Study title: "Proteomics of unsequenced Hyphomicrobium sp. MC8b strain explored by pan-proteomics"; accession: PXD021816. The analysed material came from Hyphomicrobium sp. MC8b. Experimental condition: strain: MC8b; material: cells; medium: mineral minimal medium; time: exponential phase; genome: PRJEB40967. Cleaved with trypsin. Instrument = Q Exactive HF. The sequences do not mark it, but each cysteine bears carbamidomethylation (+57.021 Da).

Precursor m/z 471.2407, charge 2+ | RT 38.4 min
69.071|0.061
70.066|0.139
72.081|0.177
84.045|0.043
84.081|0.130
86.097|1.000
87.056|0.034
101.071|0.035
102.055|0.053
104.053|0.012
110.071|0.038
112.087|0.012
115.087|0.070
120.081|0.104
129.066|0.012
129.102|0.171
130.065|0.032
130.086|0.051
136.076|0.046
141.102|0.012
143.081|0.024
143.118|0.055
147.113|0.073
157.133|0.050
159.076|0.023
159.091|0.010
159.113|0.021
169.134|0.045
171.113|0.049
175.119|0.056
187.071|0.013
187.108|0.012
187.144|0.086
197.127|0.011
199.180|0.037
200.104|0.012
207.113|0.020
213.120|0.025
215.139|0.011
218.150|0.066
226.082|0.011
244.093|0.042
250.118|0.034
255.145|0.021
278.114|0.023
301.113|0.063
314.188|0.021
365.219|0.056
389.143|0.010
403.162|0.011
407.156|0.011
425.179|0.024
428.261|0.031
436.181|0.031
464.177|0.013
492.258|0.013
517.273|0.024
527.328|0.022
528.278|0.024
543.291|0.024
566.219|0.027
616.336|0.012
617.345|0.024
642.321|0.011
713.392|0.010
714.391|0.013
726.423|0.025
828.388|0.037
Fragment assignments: 147.113 = y1, 218.150 = y2, 365.219 = y3, 528.278 = y4, 642.321 = y5, 828.388 = y7, 171.113 = b2, 129.102 = y1-H2O, 130.086 = y1-NH3, 143.118 = a2, 159.076 = int(GE-CO), 187.071 = int(GE), 226.082 = int(EN-H2O), 244.093 = int(EN), 250.118 = int(NY-CO), 278.114 = int(NY), 301.113 = int(GEN), 389.143 = int(ENY-H2O), 407.156 = int(ENY), 425.179 = int(NYF), 464.177 = int(GENY), 84.045 = imm E-H2O, 84.081 = imm K-NH3, 86.097 = imm L/I, 87.056 = imm N, 102.055 = imm E, 120.081 = imm F, 136.076 = imm Y
Ranked matches:
- IGENYFAK (99%)
Calculated monoisotopic mass: 940.4654 Da
Mass error: +1.5 ppm
Neutral mass: 940.467 Da
Order not shown by the fragments: none